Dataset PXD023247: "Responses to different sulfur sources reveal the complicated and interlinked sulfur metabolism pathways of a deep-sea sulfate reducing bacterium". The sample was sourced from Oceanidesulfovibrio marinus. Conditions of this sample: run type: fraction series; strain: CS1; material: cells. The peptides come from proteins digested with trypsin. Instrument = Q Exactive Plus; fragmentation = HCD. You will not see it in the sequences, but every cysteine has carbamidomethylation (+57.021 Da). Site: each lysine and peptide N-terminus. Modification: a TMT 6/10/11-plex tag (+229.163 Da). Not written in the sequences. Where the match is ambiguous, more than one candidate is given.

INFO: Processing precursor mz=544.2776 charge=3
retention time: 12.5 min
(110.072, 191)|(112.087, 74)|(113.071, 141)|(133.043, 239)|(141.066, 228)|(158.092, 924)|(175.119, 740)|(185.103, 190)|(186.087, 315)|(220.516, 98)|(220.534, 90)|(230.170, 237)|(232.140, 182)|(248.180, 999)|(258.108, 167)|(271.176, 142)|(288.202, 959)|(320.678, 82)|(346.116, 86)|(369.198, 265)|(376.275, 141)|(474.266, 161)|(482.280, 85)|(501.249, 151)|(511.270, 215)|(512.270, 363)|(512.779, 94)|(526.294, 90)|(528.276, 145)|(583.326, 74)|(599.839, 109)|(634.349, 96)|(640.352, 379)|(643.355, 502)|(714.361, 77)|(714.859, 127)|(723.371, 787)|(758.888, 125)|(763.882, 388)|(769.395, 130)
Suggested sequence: NACSSIEGTLHGR
ID confidence: very high, 99%
Close rivals: none found
PTMs: only the fixed ones
Elemental formula: C63[13C]4H112N21[15N]O23S
Theoretical neutral mass: 1629.8096 Da
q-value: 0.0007
Measured neutral mass: 1629.811 Da
Order not shown by the fragments: N1-I6
Peak labels:
mz,ion
158.092,y1-NH3
175.119,y1
640.352,y6
369.198,y3
133.043,immonium C(cam)
230.170,intact tag
110.072,immonium H
185.103,y3++
232.140,y2
769.395,y7
482.280,y4
320.678,y6++
112.087,immonium R-NH3
583.326,y5